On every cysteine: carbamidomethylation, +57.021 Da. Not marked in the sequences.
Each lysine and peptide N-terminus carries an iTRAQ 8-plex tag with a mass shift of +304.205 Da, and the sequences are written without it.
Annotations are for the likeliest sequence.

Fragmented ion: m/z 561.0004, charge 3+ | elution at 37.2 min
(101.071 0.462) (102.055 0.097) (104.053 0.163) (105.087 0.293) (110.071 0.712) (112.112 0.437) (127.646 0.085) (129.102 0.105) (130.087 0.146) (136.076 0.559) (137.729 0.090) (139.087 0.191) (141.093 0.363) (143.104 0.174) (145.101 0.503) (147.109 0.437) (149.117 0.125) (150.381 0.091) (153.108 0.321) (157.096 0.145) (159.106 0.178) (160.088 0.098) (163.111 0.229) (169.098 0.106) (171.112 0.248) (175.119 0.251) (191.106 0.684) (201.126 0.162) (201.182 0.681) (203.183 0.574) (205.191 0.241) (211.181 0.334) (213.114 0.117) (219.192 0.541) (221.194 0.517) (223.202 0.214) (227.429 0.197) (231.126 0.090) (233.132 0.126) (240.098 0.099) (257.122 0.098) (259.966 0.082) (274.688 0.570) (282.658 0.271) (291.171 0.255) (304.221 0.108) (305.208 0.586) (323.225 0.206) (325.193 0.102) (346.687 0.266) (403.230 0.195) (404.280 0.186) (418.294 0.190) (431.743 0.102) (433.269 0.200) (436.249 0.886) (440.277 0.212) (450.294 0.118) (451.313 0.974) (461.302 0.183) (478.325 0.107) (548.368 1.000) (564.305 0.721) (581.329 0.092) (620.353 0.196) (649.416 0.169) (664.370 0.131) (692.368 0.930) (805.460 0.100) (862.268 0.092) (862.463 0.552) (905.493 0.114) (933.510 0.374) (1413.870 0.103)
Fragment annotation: 451.31 y1 +K, 548.37 y2 +P, 274.69 y2++, 649.42 y3 +T, 436.25 b1 +M, 564.31 b2 +Q, 692.37 b3 +Q, 805.46 b4 +L, 862.46 b5 +G, 933.51 b6 +A, 664.37 a3, 101.07 Q immonium, 104.05 M immonium
Call: MQQLGAVTPK
Conf.: 99%
PTMs: only the fixed ones; Elemental formula: C60[13C]14H129N19[15N]2O20S; Matched intensity: 32%; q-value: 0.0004; Protein: SEC14 like lipid binding 2 (SEC14L2, A0A452EKL6); Residues: 394-403; Taxon: Capra hircus; Precursor neutral mass: 1679.979 Da; Order not fixed by the main ion series: none

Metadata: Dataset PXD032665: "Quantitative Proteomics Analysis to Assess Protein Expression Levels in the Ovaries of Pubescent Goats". Origin (species): Capra hircus. Sample conditions: strain: Anhui white goat; material: ovary; itraq mix: prepubertal and pubertal ovaries. The digestion used trypsin. The measurements were made on Q Exactive HF.